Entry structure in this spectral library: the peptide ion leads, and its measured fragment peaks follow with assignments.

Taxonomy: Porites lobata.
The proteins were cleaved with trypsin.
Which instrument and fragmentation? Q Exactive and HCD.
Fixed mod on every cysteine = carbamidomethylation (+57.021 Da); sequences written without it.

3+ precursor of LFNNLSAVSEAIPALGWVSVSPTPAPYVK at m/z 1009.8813
210.025	8	?
211.144	8	int(IP)
235.119	13	?
242.113	20	?
244.108	7	int(GW)
246.181	9	y2
260.124	19	?
261.124	8	int(PY)
274.122	4	?
282.181	26	int(AIP)
288.118	7	int(SEA)
306.156	4	?
339.203	31	int(PALG)
345.213	24	?
373.208	20	int(VSVS)
412.199	4	?
454.230	8	?
454.266	8	?
472.276	5	?
489.245	7	b4
497.287	31	?
506.297	69	y4
525.281	28	int(PALGW)
528.282	7	int(PAPYV)
550.335	38	?
585.303	7	b5-NH3
596.354	4	?
602.332	14	b5
624.349	22	int(PALGWV)
663.416	7	?
674.386	54	y6
693.371	10	?
726.383	6	?
743.377	9	b7-NH3
801.410	19	?
813.413	4	?
842.441	16	b8-NH3
854.478	8	y8-H2O
859.469	14	b8
872.487	88	y8
884.983	17	y17++
897.482	11	?
900.478	7	?
959.518	100	y9
999.512	8	?
1058.594	20	y10
1102.479	9	?
1129.568	11	?
1145.619	92	y11
1147.610	18	?
1214.591	8	?
1241.648	10	b12-H2O
1242.644	17	b12-NH3
1244.690	29	y12
1246.673	10	?
1259.663	37	b12
1279.628	12	?
1329.164	10	?
1430.766	8	y13
1456.786	21	?
1487.786	25	y14
1597.856	8	b16
1598.854	11	b16 isotope
1768.954	11	y17
Conf.: high

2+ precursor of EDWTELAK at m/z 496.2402
70.066	70	?
72.081	20	?
74.061	8	T immonium
84.045	25	E-H2O immonium
84.081	13	K-NH3 immonium
86.097	89	L/I immonium
87.056	6	?
97.393	6	?
101.071	12	?
102.055	19	a1
104.053	14	?
115.087	12	?
120.081	26	?
129.066	5	?
129.102	24	y1-H2O
130.065	43	?
130.086	15	y1-NH3
136.076	24	?
142.122	11	?
143.118	6	?
147.113	40	y1
157.133	6	?
159.092	100	W immonium
169.133	5	?
170.060	7	?
173.128	8	?
181.061	12	?
183.149	11	?
187.086	13	?
187.144	19	?
188.070	8	?
197.129	6	?
199.071	16	?
200.139	7	y2-H2O
201.123	7	y2-NH3
204.098	7	?
205.097	6	?
210.025	9	?
211.144	8	?
213.087	6	int(TE-H2O)
215.139	17	?
217.082	9	a2
218.150	35	y2
226.118	19	?
227.066	19	b2-H2O
228.138	7	?
231.097	15	int(TE)
233.165	8	?
284.124	13	?
294.180	11	?
295.170	6	?
301.150	30	?
312.191	10	?
331.234	30	y3
344.181	8	int(TEL)
365.691	20	y6-NH3++
385.154	8	?
442.265	9	y4-H2O
460.276	23	y4
475.255	10	?
514.193	5	b4-H2O
561.324	39	y5
618.325	5	?
747.405	17	y6
Conf.: high